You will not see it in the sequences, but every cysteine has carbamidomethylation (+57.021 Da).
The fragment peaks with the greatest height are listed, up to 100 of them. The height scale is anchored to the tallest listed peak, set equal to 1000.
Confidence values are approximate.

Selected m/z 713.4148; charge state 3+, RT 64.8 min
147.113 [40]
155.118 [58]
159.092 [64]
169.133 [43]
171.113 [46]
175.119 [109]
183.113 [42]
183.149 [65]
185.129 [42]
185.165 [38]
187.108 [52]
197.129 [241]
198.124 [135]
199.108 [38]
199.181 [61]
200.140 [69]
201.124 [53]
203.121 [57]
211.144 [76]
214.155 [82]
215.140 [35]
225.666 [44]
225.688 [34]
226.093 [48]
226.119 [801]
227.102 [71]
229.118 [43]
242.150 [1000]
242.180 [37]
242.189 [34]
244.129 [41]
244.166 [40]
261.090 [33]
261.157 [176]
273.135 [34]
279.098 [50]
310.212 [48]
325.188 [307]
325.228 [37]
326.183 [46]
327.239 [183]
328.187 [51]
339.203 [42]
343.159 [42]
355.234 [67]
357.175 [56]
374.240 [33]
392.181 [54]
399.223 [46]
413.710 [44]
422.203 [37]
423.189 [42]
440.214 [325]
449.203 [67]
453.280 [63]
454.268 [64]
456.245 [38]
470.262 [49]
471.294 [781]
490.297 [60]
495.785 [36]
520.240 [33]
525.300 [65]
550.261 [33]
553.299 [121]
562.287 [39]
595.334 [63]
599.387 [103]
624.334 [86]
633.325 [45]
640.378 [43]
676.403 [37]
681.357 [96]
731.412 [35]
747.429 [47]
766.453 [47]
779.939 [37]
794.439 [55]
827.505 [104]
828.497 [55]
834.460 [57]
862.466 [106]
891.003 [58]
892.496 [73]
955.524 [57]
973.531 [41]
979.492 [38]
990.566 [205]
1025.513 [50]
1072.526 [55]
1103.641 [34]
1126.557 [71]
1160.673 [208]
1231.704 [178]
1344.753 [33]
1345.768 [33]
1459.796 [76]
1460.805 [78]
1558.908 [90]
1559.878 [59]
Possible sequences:
1. AGLLPQVDLAGIYDLKPLNK, 99%
PTMs: none
Calculated mass: 2137.2147 Da
Precursor error: +3.7 ppm
Cleavages seen: 15 of 19
Order not fixed by the main ion series: A1-L3, P5-Q6, D14-L15
Ion assignments: y1 (147.113) | a3 (214.155) | b3 (242.150) | y2-NH3 (244.129) | y2 (261.157) | int. PQV (325.188) | a4 (327.239) | int. VDL (328.187) | int. LPQ (339.203) | b4 (355.234) | int. DLAG (357.175) | y3 (374.240) | int. IYD (392.181) | int. VDLA (399.223) | int. PQVD (440.214) | int. GIYD (449.203) | y4-H2O (453.280) | y4-NH3 (454.268) | int. QVDL (456.245) | y4 (471.294) | y8++ (495.785) | int. PQVDL (553.299) | y5 (599.387) | int. PQVDLA (624.334) | y14++ (779.939) | b8 (794.439) | y7 (827.505) | b16++ (834.460) | y16++ (892.496) | y8-NH3 (973.531) | y8 (990.566) | y9 (1103.641) | y10 (1160.673) | y11 (1231.704) | y13 (1459.796) | y13 13C (1460.805) | y14 (1558.908)
Further peaks fit a co-eluting peptide: NLDEGFVPELYDASVLTTR/3 at m/z 713.69, with y1 (175.119) | b3 (343.159) | y4 (490.297) | y6 (676.403) | y8 (862.466)

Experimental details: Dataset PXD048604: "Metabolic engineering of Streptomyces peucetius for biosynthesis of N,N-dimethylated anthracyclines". The sample derives from Streptomyces peucetius subsp. caesius. The proteins underwent trypsin digestion. Acquisition: HCD on Q Exactive HF.